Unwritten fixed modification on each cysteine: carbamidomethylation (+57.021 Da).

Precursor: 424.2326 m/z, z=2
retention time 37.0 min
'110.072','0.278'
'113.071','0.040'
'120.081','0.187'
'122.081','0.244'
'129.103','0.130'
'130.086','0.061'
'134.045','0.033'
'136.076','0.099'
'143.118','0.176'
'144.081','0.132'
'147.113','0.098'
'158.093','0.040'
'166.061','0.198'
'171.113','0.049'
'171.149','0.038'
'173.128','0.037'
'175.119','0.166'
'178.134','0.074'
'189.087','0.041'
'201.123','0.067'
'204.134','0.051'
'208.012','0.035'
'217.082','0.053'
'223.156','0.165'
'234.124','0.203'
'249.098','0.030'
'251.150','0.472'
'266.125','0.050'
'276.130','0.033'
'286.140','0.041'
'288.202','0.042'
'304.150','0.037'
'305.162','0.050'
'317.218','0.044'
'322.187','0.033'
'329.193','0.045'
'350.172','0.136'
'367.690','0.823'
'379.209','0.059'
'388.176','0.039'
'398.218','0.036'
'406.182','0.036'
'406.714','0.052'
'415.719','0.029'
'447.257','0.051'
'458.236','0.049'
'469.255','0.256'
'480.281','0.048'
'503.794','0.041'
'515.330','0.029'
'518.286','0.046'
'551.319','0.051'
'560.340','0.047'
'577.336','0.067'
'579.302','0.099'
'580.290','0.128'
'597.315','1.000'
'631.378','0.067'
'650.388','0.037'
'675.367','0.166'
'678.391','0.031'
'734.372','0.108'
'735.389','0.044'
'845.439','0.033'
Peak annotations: {"175.119": "y1", "322.187": "y2", "469.255": "y3", "597.315": "y4", "734.372": "y5", "367.690": "y5++", "251.150": "b2", "379.209": "b3", "158.093": "y1-NH3", "305.162": "y2-NH3", "579.302": "y4-H2O", "580.290": "y4-NH3", "223.156": "a2", "415.719": "p-NH3++", "266.125": "int HQ", "110.072": "immonium H", "120.081": "immonium F"}
Best hit: LHQFFR
Match confidence: probable
Other possibilities: none close
Mods: none; Elemental formula: C41H58N12O8; Share of listed intensity explained: 55%; Precursor neutral mass: 846.451 Da; Stretches of unproven order: none

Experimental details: The sample derives from Homo sapiens. The proteins were cleaved with trypsin. These are HCD spectra.